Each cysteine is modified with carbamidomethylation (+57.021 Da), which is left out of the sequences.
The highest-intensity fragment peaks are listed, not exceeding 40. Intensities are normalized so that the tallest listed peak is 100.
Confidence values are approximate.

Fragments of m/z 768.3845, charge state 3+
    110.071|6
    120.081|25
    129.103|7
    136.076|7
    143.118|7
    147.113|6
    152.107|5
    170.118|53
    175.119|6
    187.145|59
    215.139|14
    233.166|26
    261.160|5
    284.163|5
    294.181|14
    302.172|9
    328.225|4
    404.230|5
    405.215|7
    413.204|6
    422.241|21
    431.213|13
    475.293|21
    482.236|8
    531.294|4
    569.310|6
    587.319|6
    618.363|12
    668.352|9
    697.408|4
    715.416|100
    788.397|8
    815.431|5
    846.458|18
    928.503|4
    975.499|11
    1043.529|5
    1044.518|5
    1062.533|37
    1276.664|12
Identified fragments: H immonium (110.07), F immonium (120.08), y_1 (175.12), a_2 (187.15), b_2 (215.14), b_3 (328.23), int(ESK[hydroxyisobutyryl]-18) (413.20), int(ESK[hydroxyisobutyryl]) (431.21), y_4 (531.29), y_5 (668.35), y_7 (928.50), y_8 (1043.53)
Proposed sequence: TLLEQNMESK[hydroxyisobutyryl]DLFHVEQR
Confidence: 30%
Alternatives: none of these [70%]

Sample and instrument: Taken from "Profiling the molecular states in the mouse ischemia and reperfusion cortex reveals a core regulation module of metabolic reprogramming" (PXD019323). Organism(s): Mus musculus. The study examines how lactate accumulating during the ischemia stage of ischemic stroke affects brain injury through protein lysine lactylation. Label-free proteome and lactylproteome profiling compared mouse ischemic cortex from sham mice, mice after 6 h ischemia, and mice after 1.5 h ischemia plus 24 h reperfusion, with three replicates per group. Protein cleavage by trypsin. Acquisition details: instrument Q Exactive Plus, fragmentation HCD.